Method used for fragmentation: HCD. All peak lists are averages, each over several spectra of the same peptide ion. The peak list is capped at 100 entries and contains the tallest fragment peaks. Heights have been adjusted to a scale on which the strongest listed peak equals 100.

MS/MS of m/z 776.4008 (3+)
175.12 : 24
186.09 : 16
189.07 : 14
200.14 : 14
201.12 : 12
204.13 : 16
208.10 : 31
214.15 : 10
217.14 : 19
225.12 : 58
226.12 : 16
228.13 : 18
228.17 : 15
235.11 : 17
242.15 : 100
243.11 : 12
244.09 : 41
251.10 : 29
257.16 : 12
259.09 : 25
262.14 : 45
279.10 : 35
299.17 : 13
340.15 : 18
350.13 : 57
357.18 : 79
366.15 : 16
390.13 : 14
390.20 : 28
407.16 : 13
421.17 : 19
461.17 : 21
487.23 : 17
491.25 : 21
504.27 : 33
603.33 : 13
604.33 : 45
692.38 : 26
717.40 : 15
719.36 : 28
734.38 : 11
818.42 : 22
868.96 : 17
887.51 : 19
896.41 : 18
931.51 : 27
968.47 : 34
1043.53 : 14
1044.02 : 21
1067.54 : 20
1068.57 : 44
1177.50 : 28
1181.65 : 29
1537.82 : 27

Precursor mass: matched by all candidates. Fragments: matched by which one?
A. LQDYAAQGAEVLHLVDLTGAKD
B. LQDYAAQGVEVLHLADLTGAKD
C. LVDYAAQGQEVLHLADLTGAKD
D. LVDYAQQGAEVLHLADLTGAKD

A
The number of matched b and y ions is 14 for A, 10 for B, 7 for C and 7 for D.

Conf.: high
Fragment annotation:
int QG 186.09
int AK 200.14
a2 214.15
b2-17 225.12
int YA 235.11
b2 242.15
int QD 244.09
int DY-28 251.10
int GAK 257.16
y2 262.14
int DY 279.10
b3-17 340.15
int DYA 350.13
b3 357.18
y4 390.20
int QDY 407.16
int DYAA 421.17
y5 491.25
y6 604.33
y7 719.36
y8 818.42
y17^2 868.96
y9 931.51
y20^2 1043.53
y20^2+i 1044.02
y10 1068.57
y11 1181.65
y15 1537.82